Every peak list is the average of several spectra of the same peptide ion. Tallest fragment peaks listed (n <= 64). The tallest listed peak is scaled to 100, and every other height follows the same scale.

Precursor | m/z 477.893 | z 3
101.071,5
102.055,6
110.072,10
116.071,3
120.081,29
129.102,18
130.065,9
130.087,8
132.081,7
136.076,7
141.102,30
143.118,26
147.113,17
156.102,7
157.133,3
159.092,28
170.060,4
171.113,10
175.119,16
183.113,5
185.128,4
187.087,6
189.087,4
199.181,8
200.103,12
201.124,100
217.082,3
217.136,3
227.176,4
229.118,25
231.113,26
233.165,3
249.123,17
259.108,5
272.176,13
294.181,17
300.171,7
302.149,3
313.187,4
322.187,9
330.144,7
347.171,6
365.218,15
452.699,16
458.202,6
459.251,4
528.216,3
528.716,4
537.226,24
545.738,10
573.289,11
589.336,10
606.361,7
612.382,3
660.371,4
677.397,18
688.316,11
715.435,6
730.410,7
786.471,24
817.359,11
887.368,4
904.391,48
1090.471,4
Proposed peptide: DILWSEDNHFR
Certainty: very strong, 99%
Not ruled out: none in contention
Intensity explained: 52%
Bond coverage: 9 of 10
From protein: Uncharacterized lipoprotein GfcB (gfcB, P75884)
Position in protein: 127-137
Fragment ions:
101.071,5 ?
102.055,6 immonium E
110.072,10 immonium H
116.071,3 ?
120.081,29 immonium F
129.102,18 ?
130.065,9 ?
130.087,8 ?
132.081,7 ?
136.076,7 ?
141.102,30 ?
143.118,26 ?
147.113,17 ?
156.102,7 ?
157.133,3 ?
159.092,28 immonium W
170.060,4 ?
171.113,10 ?
175.119,16 y1
183.113,5 ?
185.128,4 ?
187.087,6 ?
189.087,4 int SE-CO
199.181,8 int IL-CO
200.103,12 ?
201.124,100 a2
217.082,3 int SE
217.136,3 ?
227.176,4 int IL
229.118,25 b2
231.113,26 ?
233.165,3 ?
249.123,17 ?
259.108,5 ?
272.176,13 int LW-CO
294.181,17 ?
300.171,7 int LW
302.149,3 ?
313.187,4 ?
322.187,9 y2
330.144,7 ?
347.171,6 ?
365.218,15 ?
452.699,16 y7(2+)
458.202,6 ?
459.251,4 y3
528.216,3 ?
528.716,4 ?
537.226,24 y8-NH3(2+)
545.738,10 y8(2+)
573.289,11 y4
589.336,10 ?
606.361,7 ?
612.382,3 ?
660.371,4 ?
677.397,18 ?
688.316,11 y5
715.435,6 ?
730.410,7 ?
786.471,24 ?
817.359,11 y6
887.368,4 y7-NH3
904.391,48 y7
1090.471,4 y8

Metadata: Sample from Escherichia coli. Which fragmentation method? HCD.